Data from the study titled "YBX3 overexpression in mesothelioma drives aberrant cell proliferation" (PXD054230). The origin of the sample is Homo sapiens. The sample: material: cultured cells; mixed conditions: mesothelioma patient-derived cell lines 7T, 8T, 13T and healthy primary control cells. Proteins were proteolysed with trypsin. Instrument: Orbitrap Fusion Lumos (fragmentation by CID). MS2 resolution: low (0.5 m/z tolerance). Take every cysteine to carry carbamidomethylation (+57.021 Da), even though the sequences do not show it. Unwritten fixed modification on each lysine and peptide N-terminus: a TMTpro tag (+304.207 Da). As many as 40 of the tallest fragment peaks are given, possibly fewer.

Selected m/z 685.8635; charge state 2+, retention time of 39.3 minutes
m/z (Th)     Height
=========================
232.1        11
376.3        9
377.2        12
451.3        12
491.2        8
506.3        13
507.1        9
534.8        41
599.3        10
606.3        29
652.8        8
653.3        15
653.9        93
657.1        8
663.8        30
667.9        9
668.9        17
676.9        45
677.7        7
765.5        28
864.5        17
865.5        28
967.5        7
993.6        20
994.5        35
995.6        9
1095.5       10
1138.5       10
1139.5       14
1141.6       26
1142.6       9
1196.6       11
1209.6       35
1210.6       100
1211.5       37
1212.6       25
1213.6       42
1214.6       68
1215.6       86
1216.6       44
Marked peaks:
mz,ion
376.3,b1
451.3,y1
491.2,b2
606.3,b3
676.9,p-18^2
765.5,y4
Peptide: ADDGPCK, good, 85%
Molecular formula: C45[13C]14H97N11[15N]4O19S
Monoisotopic mass: 1369.7157 Da
Mass error: -2.4 ppm
Source protein: Tissue factor pathway inhibitor (TFPI, P10646)
Protein positions: 58-64
Observed mass: 1369.712 Da
Order not shown by the fragments: G4-C6